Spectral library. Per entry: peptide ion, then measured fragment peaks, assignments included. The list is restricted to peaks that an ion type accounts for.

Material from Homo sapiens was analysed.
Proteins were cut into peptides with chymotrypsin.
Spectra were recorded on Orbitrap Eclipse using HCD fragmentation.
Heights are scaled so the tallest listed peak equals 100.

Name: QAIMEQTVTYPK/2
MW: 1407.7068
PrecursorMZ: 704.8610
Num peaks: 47
129.102 16 y1-H2O
136.076 12 Imm-Y
147.113 11 y1
172.108 38 a2
182.092 27 b2-H2O
183.076 8 b2-NH3
200.103 46 b2
217.137 8 int IM-CO
226.155 15 y2-H2O
230.114 4 int QT
233.095 6 int ME-CO
240.099 4 int EQ-H2O
244.166 100 y2
245.133 5 int IM
258.110 5 int EQ
261.091 21 int ME
284.161 4 int TVT-H2O
295.176 13 b3-H2O
296.161 30 b3-NH3
302.172 4 int TVT
313.188 43 b3
341.146 7 int EQT-H2O
359.156 4 int EQT
374.173 4 int IME
389.151 9 int MEQ
407.229 36 y3
426.216 4 b4-H2O
427.202 9 b4-NH3
490.196 6 int MEQT
508.278 31 y4
555.260 7 b5-H2O
607.345 13 y5
683.317 8 b6-H2O
695.856 36 precursor-H2O 2+
708.392 28 y6
784.368 11 b7-H2O
819.429 10 y7-NH3
836.451 32 y7
883.443 8 b8-H2O
947.482 9 y8-H2O
948.474 9 y8-NH3
965.495 50 y8
984.483 18 b9-H2O
1096.534 67 y9
1147.546 9 b10-H2O
1209.617 32 y10
1280.656 5 y11
Confidence: 0.99

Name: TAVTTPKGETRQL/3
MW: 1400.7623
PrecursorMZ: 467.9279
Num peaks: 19
132.101 18 y1
145.096 89 a2
155.081 14 b2-H2O
173.091 56 b2
416.240 21 y7 2+
444.220 25 int GETR
462.248 14 precursor-NH3 3+
464.763 100 y8 2+
506.277 16 y9-H2O 2+
515.289 25 y9 2+
517.306 22 y4
557.306 20 y10-NH3 2+
565.808 30 y10 2+
615.345 44 y11 2+
650.865 30 y12 2+
703.371 91 y6
831.466 31 y7
928.519 90 y8
1029.569 14 y9
Confidence: 0.99

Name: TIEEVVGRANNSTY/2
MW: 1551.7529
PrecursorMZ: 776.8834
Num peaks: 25
136.076 11 Imm-Y
182.081 20 y1
187.144 100 a2
215.139 43 b2
283.130 9 y2
344.183 20 b3
358.163 12 int EEV
412.268 9 int VVGR
473.225 21 b4
554.286 6 b5-H2O
572.295 9 b5
686.347 10 b13 2+
825.395 6 y7
865.387 7 y8-NH3
882.411 51 y8
964.462 34 y9-NH3
981.479 59 y9
1069.574 10 b10
1080.545 22 y10
1183.608 14 b11
1192.563 7 y11-NH3
1209.591 25 y11
1321.616 9 y12-NH3
1338.633 38 y12
1339.634 42 y12 isotope
Confidence: 0.99

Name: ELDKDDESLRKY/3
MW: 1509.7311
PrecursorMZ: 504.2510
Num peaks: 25
136.075 84 Imm-Y
182.080 53 y1
215.139 92 a2
225.124 23 b2-H2O
243.134 22 b2
310.176 22 y2
333.702 29 y5 2+
359.157 25 int DKD
389.216 18 y6-H2O 2+
466.279 26 y3
498.247 95 precursor-H2O 3+
498.582 100 precursor-NH3 3+
513.248 21 y8 2+
577.299 38 y9 2+
579.359 42 y4
583.276 32 b5-H2O
625.807 18 y10-H2O 2+
634.810 45 y10 2+
656.327 28 b11-H2O 2+
665.338 46 b11 2+
666.393 76 y5
698.303 64 b6-H2O
795.440 42 y6
910.463 27 y7
1025.494 53 y8
Confidence: 0.99

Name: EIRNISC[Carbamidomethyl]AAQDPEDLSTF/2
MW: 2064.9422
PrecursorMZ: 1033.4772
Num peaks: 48
120.081 3 Imm-F
143.081 2 int AA
161.091 4 int ST-CO
166.086 8 y1
171.077 2 int ST-H2O
173.128 1 int IS-CO
185.093 2 int DP-CO
189.087 6 int ST
201.123 4 int IS
213.087 2 int DP
215.139 3 a2
227.102 8 int PE
244.092 4 int QD
249.123 5 y2-H2O
267.134 10 y2
324.117 3 int DPE-H2O
342.130 55 int DPE
386.167 3 int AAQD
399.235 5 b3
431.168 2 int C[Carbamidomethyl]AAQ
455.214 10 int PEDL
457.158 16 int DPED
513.278 4 b4
542.246 6 int PEDLS
598.369 5 a5
626.365 7 b5
695.383 3 b6-H2O
713.397 6 b6
734.326 2 b13-NH3 2+
808.377 4 y7
845.431 3 a7
873.421 8 b7
916.466 12 a8
926.452 2 b8-H2O
944.462 15 b8
987.507 11 a9
1015.500 21 b9
1115.566 14 a10
1143.557 31 b10
1240.583 11 b11-H2O
1241.569 10 b11-NH3
1258.586 100 b11
1456.694 3 a13
1484.682 7 b13
1581.688 2 b14-H2O
1582.698 4 b14-H2O isotope
1599.707 20 b14
1712.793 2 b15
Confidence: 0.99